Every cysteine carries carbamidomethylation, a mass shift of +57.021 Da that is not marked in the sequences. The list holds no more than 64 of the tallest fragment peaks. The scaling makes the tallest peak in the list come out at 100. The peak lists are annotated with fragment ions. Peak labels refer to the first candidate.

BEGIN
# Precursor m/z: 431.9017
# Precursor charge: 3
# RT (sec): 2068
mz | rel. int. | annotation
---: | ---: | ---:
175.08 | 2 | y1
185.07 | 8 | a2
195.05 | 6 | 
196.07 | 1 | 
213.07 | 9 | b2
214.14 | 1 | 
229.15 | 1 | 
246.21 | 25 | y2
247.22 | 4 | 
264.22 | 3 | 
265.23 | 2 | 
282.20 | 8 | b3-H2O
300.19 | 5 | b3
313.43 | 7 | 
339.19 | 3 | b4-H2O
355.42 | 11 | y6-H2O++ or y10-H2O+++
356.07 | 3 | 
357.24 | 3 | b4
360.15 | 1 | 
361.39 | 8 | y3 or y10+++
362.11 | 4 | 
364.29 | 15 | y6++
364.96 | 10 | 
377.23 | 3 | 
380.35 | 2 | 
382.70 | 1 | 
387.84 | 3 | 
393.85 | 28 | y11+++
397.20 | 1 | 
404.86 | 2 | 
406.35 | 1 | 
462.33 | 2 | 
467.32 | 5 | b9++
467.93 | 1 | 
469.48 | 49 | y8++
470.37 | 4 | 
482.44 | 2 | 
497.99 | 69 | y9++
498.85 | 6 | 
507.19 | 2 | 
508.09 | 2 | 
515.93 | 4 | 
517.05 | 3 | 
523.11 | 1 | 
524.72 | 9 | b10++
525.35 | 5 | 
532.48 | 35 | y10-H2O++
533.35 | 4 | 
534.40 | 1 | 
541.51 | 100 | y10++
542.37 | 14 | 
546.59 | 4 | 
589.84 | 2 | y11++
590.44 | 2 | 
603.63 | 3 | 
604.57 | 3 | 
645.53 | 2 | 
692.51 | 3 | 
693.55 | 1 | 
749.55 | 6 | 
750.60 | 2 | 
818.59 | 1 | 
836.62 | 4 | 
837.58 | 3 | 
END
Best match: DPSGPLPLRDAR - 0.99
Elemental formula: C55H92N18O18; Calculated monoisotopic mass: 1292.6837 Da; Protein match: alpha-mannosidase (MAN2C1, A0A8D1EYP5); Residues: 1036-1047; Protein's organism: Sus scrofa

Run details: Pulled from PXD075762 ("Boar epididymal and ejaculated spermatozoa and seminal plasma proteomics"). The biological source of the sample is Sus scrofa domesticus. SDS protein extraction, SDS-PAGE (4-20%) cut into 20 bands, in-gel digestion, C18 zip-tip cleanup; nanoLC (PepMap C18 50 cm, 90 min gradient) on LTQ Orbitrap Velos, positive DDA top-20 CID. Experimental condition: strain: Pietrain; material: ejaculated spermatozoa; health: mature fertile; fraction: gel band 3; extract: SDS extraction, SDS-PAGE in-gel tryptic digest. Digestion of the proteins employed trypsin. Instrument = LTQ Orbitrap Velos; fragmentation = CID. Fragment m/z values are accurate only to about 0.5.